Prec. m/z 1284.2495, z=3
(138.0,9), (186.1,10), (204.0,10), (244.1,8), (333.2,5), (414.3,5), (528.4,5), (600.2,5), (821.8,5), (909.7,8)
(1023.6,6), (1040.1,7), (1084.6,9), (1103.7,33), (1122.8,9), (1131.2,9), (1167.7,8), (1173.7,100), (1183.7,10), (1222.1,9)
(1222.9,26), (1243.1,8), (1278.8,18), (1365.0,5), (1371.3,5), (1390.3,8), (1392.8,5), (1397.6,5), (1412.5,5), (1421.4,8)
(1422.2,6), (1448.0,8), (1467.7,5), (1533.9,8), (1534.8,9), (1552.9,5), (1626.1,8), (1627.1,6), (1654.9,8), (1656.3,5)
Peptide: ANFPLGPSPEGPMASMSTMEPHHVN(+0.98)GSLGSGDMDGLPK
ID confidence: 0.60
Other candidates: other 0.40
Precursor neutral mass: 3849.727 Da
Peak annotations:
(138.0,9) [?], (186.1,10) [b2], (204.0,10) [?], (244.1,8) [y2], (333.2,5) [b3], (414.3,5) [y4], (528.4,5) [?], (600.2,5) [b6], (821.8,5) [?], (909.7,8) [?]
(1023.6,6) [?], (1040.1,7) [y20++], (1084.6,9) [y32+++], (1103.7,33) [y33+++], (1122.8,9) [?], (1131.2,9) [?], (1167.7,8) [?], (1173.7,100) [y35+++], (1183.7,10) [?], (1222.1,9) [?]
(1222.9,26) [y36+++], (1243.1,8) [y24++ or b24-H2O++], (1278.8,18) [y25++], (1365.0,5) [?], (1371.3,5) [?], (1390.3,8) [?], (1392.8,5) [y27++], (1397.6,5) [?], (1412.5,5) [?], (1421.4,8) [y28++]
(1422.2,6) [?], (1448.0,8) [?], (1467.7,5) [?], (1533.9,8) [?], (1534.8,9) [?], (1552.9,5) [?], (1626.1,8) [y32++], (1627.1,6) [?], (1654.9,8) [y33++], (1656.3,5) [?]

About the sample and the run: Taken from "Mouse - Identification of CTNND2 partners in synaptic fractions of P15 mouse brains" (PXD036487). The specimen is from Mus musculus. Conditions of this sample: strain: Swiss; material: brain synaptic membrane fraction; time: postnatal day 15. The peptides result from digestion with trypsin. The fragmentation method was HCD, and the measurements were made on Orbitrap Fusion. Expect fragment mass errors of up to 0.5 m/z.